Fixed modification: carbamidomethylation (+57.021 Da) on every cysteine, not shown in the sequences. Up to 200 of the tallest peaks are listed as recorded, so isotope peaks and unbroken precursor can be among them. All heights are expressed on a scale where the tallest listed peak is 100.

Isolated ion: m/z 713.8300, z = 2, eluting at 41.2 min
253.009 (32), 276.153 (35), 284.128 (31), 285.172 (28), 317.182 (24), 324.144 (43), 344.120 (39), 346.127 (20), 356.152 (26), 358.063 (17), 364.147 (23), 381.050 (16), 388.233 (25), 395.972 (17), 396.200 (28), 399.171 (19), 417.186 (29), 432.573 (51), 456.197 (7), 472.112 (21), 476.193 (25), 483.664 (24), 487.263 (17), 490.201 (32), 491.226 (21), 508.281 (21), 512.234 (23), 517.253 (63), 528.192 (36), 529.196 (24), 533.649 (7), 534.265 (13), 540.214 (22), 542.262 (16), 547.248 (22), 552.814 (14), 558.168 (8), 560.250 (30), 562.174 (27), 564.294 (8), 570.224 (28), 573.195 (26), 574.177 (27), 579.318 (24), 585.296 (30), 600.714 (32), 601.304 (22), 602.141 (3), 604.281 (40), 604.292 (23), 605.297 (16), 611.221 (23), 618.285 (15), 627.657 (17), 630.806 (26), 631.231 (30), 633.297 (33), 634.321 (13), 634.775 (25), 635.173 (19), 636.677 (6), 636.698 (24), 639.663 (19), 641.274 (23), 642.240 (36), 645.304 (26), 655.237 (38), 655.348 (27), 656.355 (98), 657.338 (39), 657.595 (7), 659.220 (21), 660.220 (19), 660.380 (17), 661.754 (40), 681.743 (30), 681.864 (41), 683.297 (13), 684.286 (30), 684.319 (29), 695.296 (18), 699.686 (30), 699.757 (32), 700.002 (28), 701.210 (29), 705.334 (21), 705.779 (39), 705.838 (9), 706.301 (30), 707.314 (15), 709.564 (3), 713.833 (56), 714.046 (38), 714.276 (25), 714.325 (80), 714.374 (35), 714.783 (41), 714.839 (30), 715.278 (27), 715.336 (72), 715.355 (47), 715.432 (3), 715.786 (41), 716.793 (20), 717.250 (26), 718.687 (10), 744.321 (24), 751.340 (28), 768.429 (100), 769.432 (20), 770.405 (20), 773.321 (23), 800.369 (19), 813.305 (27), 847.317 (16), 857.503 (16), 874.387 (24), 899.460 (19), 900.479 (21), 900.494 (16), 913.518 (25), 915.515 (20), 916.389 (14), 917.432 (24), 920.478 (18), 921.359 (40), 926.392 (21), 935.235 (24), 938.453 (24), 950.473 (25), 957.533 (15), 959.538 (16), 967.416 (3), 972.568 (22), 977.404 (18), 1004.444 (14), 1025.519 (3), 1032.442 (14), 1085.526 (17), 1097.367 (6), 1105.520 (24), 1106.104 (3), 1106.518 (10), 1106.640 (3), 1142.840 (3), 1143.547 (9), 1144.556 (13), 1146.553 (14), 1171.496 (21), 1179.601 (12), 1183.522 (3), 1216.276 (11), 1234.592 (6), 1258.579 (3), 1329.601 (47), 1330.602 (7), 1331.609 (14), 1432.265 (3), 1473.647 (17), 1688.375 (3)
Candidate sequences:
#1 PADDEMLFIYGR, 90%
PTMs: none; Chemical formula: C64H95N15O20S; Calculated monoisotopic mass: 1425.6599 Da; Mass error: -10.1 ppm; Explained intensity: 11%; Backbone bonds with an ion: 7 of 11; Residues the ladder does not order: D4-E5, I9-R12
Marked peaks:
y4 508.281
y5 655.348
y6 768.429
y7 899.460
y9 1143.547
y10 1258.579
y11 1329.601
b5 528.192
b6 659.220
a6 631.231
prec(2+) 713.833
b5 isotope 529.196
y6 isotope 769.432
y11 isotope 1330.602

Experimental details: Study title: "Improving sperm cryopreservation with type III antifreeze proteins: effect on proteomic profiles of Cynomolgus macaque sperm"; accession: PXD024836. Conditions of this sample: organism: Macaca fascicularis; material: sperm. Enzyme: trypsin. Mass spectrometer: timsTOF Pro.